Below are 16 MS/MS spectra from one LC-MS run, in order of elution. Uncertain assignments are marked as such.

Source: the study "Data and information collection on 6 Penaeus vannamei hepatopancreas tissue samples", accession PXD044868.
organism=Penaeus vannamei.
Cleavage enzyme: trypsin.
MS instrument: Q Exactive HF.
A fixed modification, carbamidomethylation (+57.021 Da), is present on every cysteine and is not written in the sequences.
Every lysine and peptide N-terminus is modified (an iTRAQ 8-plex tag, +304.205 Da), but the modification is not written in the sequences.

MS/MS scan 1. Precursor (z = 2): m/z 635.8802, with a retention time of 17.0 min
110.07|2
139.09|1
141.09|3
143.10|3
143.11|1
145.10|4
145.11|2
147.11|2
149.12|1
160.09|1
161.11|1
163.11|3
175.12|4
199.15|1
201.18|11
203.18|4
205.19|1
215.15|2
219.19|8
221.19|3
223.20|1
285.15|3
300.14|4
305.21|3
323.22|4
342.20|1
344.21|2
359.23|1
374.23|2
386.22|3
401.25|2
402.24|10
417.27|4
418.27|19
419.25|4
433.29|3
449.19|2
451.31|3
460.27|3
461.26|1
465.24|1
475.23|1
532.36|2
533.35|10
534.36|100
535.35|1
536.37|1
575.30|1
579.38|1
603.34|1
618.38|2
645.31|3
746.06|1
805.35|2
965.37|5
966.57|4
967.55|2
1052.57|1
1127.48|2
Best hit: NSSVAGK (confidence 0.85)
Modifications: only the fixed ones; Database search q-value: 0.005; Source protein: Putative beta-tubulin (C7M84_019241, A0A423SFE4); Position in protein: 308-314; Taxon: Penaeus vannamei
Identified fragments:
374.23  y5-H2O++
419.25  b1
451.31  y1
575.30  b3-H2O
579.38  y3

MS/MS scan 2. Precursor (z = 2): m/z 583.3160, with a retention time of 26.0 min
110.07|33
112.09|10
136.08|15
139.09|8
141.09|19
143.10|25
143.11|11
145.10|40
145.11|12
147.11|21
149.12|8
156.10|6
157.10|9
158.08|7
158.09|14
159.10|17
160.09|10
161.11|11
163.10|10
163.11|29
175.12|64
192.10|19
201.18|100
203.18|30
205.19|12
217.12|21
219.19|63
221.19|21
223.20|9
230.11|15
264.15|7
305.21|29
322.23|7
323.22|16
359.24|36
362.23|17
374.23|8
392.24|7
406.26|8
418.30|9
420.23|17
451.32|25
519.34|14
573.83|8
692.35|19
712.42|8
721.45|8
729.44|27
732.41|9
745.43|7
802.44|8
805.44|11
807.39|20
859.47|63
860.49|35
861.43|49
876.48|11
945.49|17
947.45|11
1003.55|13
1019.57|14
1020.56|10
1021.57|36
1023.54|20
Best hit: QMQDIAR (confidence 0.45) / GCAVDLAR (confidence 0.15)
Identified fragments (best match):
112.09  imm(R-NH3)
158.09  y1-NH3
175.12  y1
359.24  y3
807.39  b4

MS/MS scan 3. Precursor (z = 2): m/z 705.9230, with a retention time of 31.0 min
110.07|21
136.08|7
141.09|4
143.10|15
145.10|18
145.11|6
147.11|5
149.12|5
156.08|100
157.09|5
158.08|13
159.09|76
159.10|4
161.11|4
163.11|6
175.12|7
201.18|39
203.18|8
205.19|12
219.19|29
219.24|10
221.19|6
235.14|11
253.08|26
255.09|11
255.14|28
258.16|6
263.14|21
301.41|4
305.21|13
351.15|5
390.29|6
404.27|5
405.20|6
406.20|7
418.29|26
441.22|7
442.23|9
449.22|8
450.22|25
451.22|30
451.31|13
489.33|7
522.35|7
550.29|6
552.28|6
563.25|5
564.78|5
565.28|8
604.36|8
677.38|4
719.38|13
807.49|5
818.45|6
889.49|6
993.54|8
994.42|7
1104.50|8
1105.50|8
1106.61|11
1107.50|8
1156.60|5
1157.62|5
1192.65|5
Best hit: IADDVAAK (confidence 0.90)
Modifications: only the fixed ones; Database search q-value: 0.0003; Source protein: Thioredoxin domain-containing protein (C7M84_014912, A0A423SS40); Position in protein: 384-391; Taxon: Penaeus vannamei
Identified fragments:
305.21  tag ion
390.29  a1
418.29  b1
451.31  y1
489.33  b2
522.35  y2
604.36  b3
719.38  b4
807.49  y5
818.45  b5
889.49  b6
993.54  y7

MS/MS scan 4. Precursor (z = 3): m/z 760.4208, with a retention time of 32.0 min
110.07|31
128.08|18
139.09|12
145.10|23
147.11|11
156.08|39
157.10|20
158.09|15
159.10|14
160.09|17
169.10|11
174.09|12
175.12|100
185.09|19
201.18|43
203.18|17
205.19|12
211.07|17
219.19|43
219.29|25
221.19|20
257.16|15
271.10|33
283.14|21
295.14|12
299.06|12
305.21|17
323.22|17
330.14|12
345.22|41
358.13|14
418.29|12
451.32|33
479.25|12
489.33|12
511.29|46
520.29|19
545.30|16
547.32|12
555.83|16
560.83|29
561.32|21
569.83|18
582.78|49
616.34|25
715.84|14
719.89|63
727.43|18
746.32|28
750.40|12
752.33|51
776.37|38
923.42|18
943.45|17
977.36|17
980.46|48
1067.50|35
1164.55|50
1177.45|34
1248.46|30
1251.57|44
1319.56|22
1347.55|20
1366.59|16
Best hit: IAHTPNTVVVSCNMK (confidence 0.98)
Modifications: only the fixed ones; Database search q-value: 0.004; Source protein: Developmentally-regulated GTP-binding protein 2 (C7M84_013711, A0A3R7MRS3); Position in protein: 259-273; Taxon: Penaeus vannamei
Identified fragments:
110.07  imm(H)
418.29  b1
451.32  y1
489.33  b2
511.29  b7-H2O++
520.29  b7++
560.83  b8-H2O++
561.32  b8-NH3++
569.83  b8++
727.43  b4
943.45  y5

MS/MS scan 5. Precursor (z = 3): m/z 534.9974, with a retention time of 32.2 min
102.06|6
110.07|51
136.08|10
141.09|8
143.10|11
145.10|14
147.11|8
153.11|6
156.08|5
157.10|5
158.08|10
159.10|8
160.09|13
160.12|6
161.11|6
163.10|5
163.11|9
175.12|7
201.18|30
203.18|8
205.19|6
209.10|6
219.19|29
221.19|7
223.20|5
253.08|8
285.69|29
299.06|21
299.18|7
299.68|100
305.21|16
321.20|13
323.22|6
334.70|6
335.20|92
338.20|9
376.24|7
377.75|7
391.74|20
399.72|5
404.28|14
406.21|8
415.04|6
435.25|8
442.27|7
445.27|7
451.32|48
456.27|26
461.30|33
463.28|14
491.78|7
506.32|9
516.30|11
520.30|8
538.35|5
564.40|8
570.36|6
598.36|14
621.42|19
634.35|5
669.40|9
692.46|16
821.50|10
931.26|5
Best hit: VGHALEAGLK (confidence 0.99)
Modifications: only the fixed ones; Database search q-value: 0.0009; Source protein: Triosephosphate isomerase (TIM, K0E682); Position in protein: 114-123; Taxon: Penaeus vannamei
Identified fragments:
102.06  imm(E)
110.07  imm(H)
209.10  int(HA)
299.68  b3++
305.21  tag ion
335.20  b4++
391.74  b5++
404.28  b1
451.32  y1
456.27  b6++
461.30  b2
491.78  b7++
520.30  b8++
564.40  y2
570.36  a3
598.36  b3
621.42  y3
669.40  b4
692.46  y4
821.50  y5

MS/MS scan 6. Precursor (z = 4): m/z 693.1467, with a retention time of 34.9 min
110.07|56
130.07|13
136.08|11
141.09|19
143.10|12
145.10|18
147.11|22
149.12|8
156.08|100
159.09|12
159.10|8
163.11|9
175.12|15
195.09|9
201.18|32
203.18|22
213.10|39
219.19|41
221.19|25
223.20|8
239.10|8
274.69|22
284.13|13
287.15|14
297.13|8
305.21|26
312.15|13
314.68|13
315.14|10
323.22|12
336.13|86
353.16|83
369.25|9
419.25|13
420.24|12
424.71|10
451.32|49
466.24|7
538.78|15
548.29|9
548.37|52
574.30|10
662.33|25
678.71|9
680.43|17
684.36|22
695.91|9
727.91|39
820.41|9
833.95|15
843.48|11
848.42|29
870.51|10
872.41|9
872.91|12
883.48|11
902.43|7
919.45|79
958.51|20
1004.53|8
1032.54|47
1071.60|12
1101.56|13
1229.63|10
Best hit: NM(ox)VDELKPDVITQNPK (confidence 0.90)
Modifications: oxidation on M2; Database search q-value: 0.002
Identified fragments:
274.69  y2++
451.32  y1
548.37  y2
727.91  b7++
833.95  b9++
883.48  b10++
958.51  b6-CH4SO

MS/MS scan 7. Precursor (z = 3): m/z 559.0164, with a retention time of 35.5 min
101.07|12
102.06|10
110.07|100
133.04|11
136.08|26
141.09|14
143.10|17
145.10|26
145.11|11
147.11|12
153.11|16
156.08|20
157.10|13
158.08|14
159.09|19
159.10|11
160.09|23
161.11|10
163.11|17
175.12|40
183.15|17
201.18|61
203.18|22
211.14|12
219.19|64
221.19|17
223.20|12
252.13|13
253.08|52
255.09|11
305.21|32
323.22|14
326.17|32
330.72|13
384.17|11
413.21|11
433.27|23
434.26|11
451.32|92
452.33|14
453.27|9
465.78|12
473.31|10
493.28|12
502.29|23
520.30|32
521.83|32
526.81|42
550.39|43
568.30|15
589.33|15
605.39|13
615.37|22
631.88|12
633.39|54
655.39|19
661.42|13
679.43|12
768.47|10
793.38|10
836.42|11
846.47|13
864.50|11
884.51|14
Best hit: QSLPPGLQVK (confidence 0.99)
Modifications: only the fixed ones; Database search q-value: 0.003; Source protein: Large ribosomal subunit protein eL38 (C7M84_014325, A0A423U9T7); Position in protein: 58-67; Taxon: Penaeus vannamei
Identified fragments:
101.07  imm(Q)
252.13  int(PPG)
305.21  tag ion
433.27  b1
451.32  y1
473.31  y6++
493.28  int(PPGLQ)
502.29  b2-H2O
520.30  b2
521.83  y7++
550.39  y2
605.39  a3
615.37  b3-H2O
633.39  b3
661.42  y3-NH3
884.51  b6

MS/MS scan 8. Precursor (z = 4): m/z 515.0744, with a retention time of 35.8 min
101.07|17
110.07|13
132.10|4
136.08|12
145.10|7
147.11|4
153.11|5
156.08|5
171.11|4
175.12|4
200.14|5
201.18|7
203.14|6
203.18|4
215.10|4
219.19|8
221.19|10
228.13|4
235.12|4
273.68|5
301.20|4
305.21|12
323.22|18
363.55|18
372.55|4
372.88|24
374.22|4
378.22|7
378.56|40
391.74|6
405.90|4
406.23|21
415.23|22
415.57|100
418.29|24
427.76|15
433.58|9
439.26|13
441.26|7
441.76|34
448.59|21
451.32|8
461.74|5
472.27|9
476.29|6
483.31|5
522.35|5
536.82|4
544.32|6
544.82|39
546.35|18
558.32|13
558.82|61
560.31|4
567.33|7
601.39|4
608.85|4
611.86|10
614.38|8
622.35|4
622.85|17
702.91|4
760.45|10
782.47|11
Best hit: KIDQEISLAK (confidence 0.90)
Modifications: only the fixed ones; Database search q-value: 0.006; Source protein: Charged multivesicular body protein 4b (C7M84_000947, A0A3R7PXM5); Position in protein: 42-51; Taxon: Penaeus vannamei
Identified fragments:
101.07  imm(Q)
451.32  y1
483.31  b3++
522.35  y2
611.86  b5++
702.91  b7-H2O++

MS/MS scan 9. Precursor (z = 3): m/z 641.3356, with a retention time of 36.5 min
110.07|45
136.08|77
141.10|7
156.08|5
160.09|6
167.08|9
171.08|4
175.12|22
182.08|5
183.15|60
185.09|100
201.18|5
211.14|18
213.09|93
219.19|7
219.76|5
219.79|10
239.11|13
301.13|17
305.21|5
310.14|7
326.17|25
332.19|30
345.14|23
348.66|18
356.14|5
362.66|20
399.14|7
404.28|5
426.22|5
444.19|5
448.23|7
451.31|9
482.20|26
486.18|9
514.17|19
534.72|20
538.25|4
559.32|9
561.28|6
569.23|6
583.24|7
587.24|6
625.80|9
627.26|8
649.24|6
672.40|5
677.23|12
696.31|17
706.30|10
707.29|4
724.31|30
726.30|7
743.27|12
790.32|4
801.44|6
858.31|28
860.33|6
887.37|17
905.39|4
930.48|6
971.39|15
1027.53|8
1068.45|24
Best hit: RSDMTPEELAALER (confidence 0.90)
Modifications: only the fixed ones; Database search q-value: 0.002; Source protein: Probable small nuclear ribonucleoprotein Sm D2 (C7M84_005998, A0A423TG80); Position in protein: 261-274; Taxon: Penaeus vannamei
Identified fragments:
175.12  y1
305.21  tag ion
332.19  b3++
448.23  b5++
559.32  y5
561.28  b7++
625.80  b8++
672.40  y6
801.44  y7
930.48  y8
1027.53  y9

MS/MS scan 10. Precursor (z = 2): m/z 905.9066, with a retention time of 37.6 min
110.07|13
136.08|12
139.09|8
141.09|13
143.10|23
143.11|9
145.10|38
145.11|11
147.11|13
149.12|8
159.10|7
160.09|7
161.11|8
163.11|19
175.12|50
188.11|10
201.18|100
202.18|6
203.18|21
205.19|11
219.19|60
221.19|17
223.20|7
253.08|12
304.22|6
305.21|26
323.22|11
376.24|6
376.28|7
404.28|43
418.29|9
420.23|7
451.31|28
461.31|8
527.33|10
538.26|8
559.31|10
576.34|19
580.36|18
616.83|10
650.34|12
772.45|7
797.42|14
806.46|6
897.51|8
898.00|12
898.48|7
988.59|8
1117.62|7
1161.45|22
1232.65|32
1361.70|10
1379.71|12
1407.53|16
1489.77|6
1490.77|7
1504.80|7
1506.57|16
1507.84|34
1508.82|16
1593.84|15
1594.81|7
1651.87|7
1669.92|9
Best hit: VMDGNCYEFTDR (confidence 0.90)
Modifications: only the fixed ones; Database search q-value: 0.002; Source protein: Glucosidase 2 subunit beta (C7M84_024554, A0A423U0N4); Position in protein: 408-419; Taxon: Penaeus vannamei
Identified fragments:
136.08  imm(Y)
175.12  y1
376.28  a1
404.28  b1
538.26  y4
650.34  b3
1161.45  y9
1407.53  y11

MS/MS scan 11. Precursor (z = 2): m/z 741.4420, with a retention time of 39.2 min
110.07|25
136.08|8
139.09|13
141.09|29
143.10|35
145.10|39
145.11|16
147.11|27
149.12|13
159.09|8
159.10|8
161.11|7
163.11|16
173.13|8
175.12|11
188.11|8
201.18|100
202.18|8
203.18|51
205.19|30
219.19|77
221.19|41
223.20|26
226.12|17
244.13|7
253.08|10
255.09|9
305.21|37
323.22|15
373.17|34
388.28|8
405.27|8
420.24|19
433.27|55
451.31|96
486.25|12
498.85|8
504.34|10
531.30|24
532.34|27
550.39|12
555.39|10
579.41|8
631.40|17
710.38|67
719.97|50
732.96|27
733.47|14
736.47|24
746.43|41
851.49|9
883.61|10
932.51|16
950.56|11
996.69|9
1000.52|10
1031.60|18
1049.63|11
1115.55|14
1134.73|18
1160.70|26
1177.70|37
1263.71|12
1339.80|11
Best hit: QVVDWVK (confidence 0.90)
Modifications: only the fixed ones; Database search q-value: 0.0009
Identified fragments:
159.09  imm(W)
405.27  a1
433.27  b1
451.31  y1
504.34  a2
532.34  b2
550.39  y2
631.40  b3
736.47  y3
746.43  b4
851.49  y4
932.51  b5
950.56  y5
1031.60  b6
1049.63  y6

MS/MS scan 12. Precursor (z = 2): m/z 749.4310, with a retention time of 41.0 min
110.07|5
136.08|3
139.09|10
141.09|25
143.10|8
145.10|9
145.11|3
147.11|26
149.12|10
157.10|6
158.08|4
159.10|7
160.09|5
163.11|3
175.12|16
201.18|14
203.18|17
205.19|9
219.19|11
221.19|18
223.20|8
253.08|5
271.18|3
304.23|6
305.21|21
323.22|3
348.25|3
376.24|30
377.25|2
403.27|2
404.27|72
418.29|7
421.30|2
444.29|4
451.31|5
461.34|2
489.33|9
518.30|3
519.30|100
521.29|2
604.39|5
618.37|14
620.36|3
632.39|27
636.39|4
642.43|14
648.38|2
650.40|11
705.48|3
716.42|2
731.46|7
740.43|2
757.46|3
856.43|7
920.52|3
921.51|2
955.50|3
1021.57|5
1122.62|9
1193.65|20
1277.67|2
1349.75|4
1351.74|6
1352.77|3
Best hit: ATTYDVVGVIR (confidence 0.90)
Modifications: only the fixed ones; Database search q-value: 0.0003; Source protein: Aminopeptidase NAALADL1 (C7M84_003070, A0A423TP75); Position in protein: 329-339; Taxon: Penaeus vannamei
Identified fragments:
136.08  imm(Y)
175.12  y1
271.18  y2-NH3
348.25  a1
444.29  y4
642.43  y6
740.43  p-H2O++
757.46  y7
856.43  b5
920.52  y8
955.50  b6
1021.57  y9
1122.62  y10

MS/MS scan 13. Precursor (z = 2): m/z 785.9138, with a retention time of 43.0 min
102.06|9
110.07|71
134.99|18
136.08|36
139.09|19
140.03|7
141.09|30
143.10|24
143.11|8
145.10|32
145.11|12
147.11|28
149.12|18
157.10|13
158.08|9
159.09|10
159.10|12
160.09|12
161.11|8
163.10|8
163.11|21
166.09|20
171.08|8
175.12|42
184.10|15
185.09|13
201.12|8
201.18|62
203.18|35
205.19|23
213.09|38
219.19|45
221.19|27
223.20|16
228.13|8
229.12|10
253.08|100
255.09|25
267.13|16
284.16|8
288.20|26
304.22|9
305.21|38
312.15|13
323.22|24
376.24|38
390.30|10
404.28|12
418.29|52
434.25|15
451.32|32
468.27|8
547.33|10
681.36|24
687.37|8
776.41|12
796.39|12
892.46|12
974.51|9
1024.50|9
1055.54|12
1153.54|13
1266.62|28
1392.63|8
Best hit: IELDDTEYLR (confidence 0.99)
Modifications: only the fixed ones; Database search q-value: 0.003; Source protein: Contactin (C7M84_024078, A0A3R7PU86); Position in protein: 259-268; Taxon: Penaeus vannamei
Identified fragments:
102.06  imm(E)
136.08  imm(Y)
175.12  y1
288.20  y2
390.30  a1
418.29  b1
547.33  b2
681.36  y5
796.39  y6
1024.50  y8
1153.54  y9

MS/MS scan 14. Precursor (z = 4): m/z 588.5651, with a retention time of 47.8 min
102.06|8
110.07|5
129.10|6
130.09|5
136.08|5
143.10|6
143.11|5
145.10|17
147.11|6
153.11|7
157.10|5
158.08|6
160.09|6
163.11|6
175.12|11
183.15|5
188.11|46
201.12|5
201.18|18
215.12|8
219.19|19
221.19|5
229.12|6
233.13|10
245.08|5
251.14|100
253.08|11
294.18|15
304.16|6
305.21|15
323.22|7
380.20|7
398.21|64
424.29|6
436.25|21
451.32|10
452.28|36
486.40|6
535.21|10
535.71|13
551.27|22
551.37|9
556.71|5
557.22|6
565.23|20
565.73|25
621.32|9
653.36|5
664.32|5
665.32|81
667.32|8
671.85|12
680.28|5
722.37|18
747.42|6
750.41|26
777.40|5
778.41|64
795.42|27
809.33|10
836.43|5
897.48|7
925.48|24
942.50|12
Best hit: FVEDITTKEEDFNR (confidence 0.90)
Modifications: only the fixed ones; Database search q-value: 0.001; Source protein: Coatomer subunit epsilon (C7M84_001390, A0A423TTZ4); Position in protein: 276-289; Taxon: Penaeus vannamei
Identified fragments:
102.06  imm(E)
175.12  y1
305.21  tag ion
424.29  a1
452.28  b1
621.32  y7++
671.85  y8++
722.37  y9++
777.40  b4-H2O
795.42  b4
809.33  y6
836.43  y11++

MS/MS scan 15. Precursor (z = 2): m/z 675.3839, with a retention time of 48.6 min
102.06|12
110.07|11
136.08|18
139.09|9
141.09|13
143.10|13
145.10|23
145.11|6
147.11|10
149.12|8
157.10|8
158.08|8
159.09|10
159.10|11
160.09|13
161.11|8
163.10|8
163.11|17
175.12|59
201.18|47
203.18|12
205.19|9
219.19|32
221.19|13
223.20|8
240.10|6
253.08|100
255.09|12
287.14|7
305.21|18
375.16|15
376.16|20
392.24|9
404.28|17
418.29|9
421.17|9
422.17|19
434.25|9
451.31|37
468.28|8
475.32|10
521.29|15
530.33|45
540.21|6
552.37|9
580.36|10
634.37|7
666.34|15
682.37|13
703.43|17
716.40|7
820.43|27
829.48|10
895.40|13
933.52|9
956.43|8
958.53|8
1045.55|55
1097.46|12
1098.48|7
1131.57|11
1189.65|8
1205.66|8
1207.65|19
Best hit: SELADLLER (confidence 0.99)
Modifications: only the fixed ones; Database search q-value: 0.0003
Identified fragments:
102.06  imm(E)
175.12  y1
287.14  y2-NH3
392.24  b1
521.29  b2
530.33  y4
634.37  b3
716.40  y6
820.43  b5
829.48  y7
933.52  b6
958.53  y8

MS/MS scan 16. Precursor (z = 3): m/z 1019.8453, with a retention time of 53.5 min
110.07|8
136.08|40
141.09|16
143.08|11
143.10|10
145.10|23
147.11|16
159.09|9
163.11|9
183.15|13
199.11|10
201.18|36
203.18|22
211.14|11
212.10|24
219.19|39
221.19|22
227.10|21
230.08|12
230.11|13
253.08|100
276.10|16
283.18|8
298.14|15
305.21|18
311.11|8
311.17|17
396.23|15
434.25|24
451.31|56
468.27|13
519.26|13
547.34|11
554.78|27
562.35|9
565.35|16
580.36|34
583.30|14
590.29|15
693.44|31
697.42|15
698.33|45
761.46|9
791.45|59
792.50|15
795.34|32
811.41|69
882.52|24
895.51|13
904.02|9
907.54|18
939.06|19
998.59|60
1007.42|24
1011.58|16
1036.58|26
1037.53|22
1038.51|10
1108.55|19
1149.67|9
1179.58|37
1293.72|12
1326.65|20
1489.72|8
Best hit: YDDLPEAAFYM(ox)QGSIEDVIEK (confidence 0.99)
Modifications: oxidation on M11; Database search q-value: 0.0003
Identified fragments:
136.08  imm(Y)
298.14  int(PEA)
451.31  y1
468.27  b1
562.35  y2-H2O
580.36  y2
583.30  b2
693.44  y3
698.33  b3
792.50  y4
811.41  b4
907.54  y5
1036.58  y6
1108.55  b7
1149.67  y7
1179.58  b8
1293.72  y9
1326.65  b9
1489.72  b10